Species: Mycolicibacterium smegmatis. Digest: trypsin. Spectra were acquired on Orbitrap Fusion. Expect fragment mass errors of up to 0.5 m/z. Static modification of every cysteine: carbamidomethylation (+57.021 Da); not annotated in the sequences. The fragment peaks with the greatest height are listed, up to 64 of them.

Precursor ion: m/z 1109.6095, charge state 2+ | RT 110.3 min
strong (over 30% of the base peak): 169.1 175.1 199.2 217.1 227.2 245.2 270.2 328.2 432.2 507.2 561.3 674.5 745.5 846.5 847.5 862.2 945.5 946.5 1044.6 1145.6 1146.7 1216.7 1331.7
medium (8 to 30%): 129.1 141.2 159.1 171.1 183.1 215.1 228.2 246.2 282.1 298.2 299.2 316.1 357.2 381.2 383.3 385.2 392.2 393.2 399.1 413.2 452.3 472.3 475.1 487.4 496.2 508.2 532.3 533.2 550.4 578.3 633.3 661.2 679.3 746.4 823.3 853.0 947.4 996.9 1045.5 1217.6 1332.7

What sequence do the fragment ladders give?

Charge 2+ and m/z 1109.6095 put the neutral mass of the precursor at 2217.204 Da.

Here is the y series, read from the C-terminus and starting from water plus a proton (19.018):
y1 175.1: +156.1 = R
y? 432.2: +257.1 = a gap that may be A + W, or C(+57.02) + P, or E + K/Q, or R + T (this step gives no order)
y? 561.3: +129.1 = E
y? 674.5: +113.2 = L/I
y? 745.5: +71.0 = A
y? 846.5: +101.0 = T
y? 945.5: +99.0 = V
y? 1044.6: +99.1 = V
y? 1145.6: +101.0 = T
y? 1216.7: +71.1 = A
y? 1331.7: +115.0 = D
Gap from the last y ion to MH+: 886.5 = an unresolved gap

b ladder from the N-terminus, baseline proton = 1.007:
b2 227.2: +226.2 = a gap that may be E + P, or L/I + L/I (this step gives no order)
b3 328.2: +101.0 = T
b5 496.2: +168.0 = a gap that may be A + P (this step gives no order)

The complement of y 1331.7 lies 391.3 from b 496.2: an unresolved gap

What the steps support is (226.2 Da)T(168.0 Da)(391.3 Da)DATVVTALE(257.1 Da)R; they leave the rest open. L stands for leucine or isoleucine, which have the same mass.

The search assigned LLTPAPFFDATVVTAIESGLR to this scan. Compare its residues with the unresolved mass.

226.2: LL, 226.168 by calculation
168.0: PA, 168.090 by calculation
391.3: PFF, 391.190 by calculation
257.1: SGL, 257.138 by calculation
Total: 2217.205 Da calculated, 2217.204 Da from the precursor.

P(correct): 99%
Marked peaks: 175.1 y1; 199.2 a2; 227.2 b2; 270.2 y2-H2O; 328.2 b3; 432.2 y4; 496.2 b5; 561.3 y5; 674.5 y6; 745.5 y7; 746.4 y7 M+1; 846.5 y8; 847.5 y8 M+1; 862.2 y16++; 945.5 y9; 946.5 y9 M+1; 1044.6 y10; 1045.5 y10 M+1; 1145.6 y11; 1146.7 y11 M+1; 1216.7 y12; 1217.6 y12 M+1; 1331.7 y13; 1332.7 y13 M+1